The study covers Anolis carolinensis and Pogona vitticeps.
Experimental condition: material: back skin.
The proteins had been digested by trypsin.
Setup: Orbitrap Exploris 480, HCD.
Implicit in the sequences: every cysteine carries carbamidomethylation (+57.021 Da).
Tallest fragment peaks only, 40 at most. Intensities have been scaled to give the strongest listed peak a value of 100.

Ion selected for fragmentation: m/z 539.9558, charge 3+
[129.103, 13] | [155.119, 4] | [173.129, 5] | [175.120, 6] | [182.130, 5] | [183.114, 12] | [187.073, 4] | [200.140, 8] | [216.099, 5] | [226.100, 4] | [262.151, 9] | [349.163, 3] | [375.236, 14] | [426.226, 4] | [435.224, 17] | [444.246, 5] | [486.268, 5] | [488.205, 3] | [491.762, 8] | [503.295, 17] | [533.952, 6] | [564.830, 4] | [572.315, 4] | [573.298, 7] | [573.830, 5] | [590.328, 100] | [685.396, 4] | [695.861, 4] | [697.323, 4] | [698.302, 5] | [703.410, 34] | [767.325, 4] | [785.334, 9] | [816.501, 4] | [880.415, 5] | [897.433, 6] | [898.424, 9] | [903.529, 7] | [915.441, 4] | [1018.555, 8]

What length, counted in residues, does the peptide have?
It has 14 residues.

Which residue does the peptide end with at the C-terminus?
Arginine (R).

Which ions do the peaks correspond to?
* 175.12 = y(1)+ +R
* 262.15 = y(2)+ +S
* 375.24 = y(3)+ +L
* 503.30 = y(4)+ +Q
* 590.33 = y(5)+ +S
* 703.41 = y(6)+ +I
* 816.50 = y(7)+ +L
* 903.53 = y(8)+ +S
* 1018.56 = y(9)+ +D
* 573.83 = y(10)++ +K
* 695.86 = y(12)++ +DE
* 915.44 = b(8)+
* 486.27 = y(4)-NH3+
* 572.32 = y(5)-H2O+
* 573.30 = y(5)-NH3+
* 685.40 = y(6)-H2O+
* 564.83 = y(10)-H2O++
* 697.32 = b(6)-H2O+
* 698.30 = b(6)-NH3+
* 349.16 = b(6)-H2O++
* 785.33 = b(7)-NH3+
* 897.43 = b(8)-H2O+
* 898.42 = b(8)-NH3+
* 200.14 = a(2)+
* 533.95 = precursor-H2O+++
* 216.10 = int. SQ
* 444.25 = int. KDSL

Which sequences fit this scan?
  QVDEKDSLISQLSR	99%

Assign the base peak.
The identity of the m/z 590.328 peak is y(5)+: the last 5 residues (SQLSR), charge 1+.